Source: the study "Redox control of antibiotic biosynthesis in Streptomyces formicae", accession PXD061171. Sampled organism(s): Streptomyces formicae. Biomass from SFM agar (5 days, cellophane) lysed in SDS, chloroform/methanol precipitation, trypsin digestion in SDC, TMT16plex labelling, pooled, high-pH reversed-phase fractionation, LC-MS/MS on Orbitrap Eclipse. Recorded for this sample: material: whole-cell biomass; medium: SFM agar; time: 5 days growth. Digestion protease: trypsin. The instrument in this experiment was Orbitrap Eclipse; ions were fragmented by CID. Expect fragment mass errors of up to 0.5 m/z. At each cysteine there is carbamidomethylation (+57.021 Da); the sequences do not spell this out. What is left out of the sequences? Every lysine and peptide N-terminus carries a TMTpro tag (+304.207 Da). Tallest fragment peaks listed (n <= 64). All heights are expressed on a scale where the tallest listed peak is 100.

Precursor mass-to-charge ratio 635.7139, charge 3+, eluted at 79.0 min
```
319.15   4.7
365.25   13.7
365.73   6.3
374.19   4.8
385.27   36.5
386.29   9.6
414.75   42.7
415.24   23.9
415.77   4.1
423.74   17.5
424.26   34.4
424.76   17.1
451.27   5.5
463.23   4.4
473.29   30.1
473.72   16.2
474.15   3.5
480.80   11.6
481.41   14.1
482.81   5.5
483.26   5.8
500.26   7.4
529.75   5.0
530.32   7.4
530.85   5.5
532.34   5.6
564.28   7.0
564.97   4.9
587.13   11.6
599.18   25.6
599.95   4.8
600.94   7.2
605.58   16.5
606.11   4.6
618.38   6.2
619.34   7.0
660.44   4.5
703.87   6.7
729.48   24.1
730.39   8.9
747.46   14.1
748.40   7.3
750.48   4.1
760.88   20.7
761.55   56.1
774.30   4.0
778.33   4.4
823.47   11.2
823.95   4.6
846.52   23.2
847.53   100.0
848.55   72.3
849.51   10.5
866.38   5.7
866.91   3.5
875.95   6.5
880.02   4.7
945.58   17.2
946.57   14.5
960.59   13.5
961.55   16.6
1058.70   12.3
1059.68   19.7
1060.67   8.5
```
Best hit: INAGSVVLPLHDPIR - confident, 99%
Molecular formula: C80[13C]7H146N22[15N]2O23 | Calculated mass: 1904.1168 Da | Explained intensity: 45% | Bonds covered: 10 of 14 | Source protein: Carrier domain-containing protein (KY5_2298c, A0A291Q723) | Protein's organism: Streptomyces formicae | Order not shown by the fragments: I1-N2, A3-G4, P13-R15
Marked peaks: y7 = 847.53 | y3 = 385.27 | y7(2+) = 424.26 | b7(2+) = 473.29 | b5-H2O = 729.48 | b6 = 846.52 | b12(2+) = 760.88 | y9 = 1059.68 | b7 = 945.58 | b5 = 747.46 | y8 = 960.59 | b8 = 1058.70 | y8(2+) = 480.80 | y3 isotope = 386.29 | y9 isotope = 1060.67 | y4 = 500.26 | b5 isotope = 748.40 | y5-H2O = 619.34 | y4-NH3 = 483.26 | b2 = 532.34 | y5(2+) = 319.15 | b4 = 660.44 | y6 = 750.48